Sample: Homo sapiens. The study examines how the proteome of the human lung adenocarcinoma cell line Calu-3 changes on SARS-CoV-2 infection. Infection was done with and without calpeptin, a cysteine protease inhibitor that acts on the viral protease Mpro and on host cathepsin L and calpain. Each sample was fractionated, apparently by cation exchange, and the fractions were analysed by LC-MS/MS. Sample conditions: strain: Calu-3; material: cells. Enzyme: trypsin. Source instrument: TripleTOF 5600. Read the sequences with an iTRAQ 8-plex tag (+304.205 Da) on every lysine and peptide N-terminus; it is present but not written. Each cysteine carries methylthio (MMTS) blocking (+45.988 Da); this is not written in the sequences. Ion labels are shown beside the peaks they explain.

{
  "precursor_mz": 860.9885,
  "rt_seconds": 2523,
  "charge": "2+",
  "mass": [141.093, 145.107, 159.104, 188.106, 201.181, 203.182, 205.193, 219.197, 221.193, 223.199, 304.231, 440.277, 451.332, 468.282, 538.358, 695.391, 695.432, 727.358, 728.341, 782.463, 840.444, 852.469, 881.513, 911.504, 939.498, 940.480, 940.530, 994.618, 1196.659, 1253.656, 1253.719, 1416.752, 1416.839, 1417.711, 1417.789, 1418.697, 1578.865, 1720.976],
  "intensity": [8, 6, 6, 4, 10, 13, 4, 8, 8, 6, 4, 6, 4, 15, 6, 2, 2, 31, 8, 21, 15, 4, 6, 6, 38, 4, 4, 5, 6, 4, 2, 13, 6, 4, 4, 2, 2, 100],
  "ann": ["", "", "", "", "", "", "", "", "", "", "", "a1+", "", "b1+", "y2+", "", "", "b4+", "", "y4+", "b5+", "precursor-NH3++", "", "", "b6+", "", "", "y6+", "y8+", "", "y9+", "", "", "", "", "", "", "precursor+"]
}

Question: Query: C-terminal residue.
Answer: Residue: lysine (K).

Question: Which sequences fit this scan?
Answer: YGSDIVPFSK
Confidence: very strong

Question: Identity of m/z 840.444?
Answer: It is b5+ at m/z 840.444: the first 5 residues (YGSDI), charge 1+.

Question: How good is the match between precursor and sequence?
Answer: Calculation gives m/z 860.9901, hence an error of -1.9 ppm.

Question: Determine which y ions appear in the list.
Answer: y2, y4, y6, y8 and y9.

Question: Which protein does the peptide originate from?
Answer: X-ray repair cross-complementing protein 5 (XRCC5, P13010), residues 316 to 325.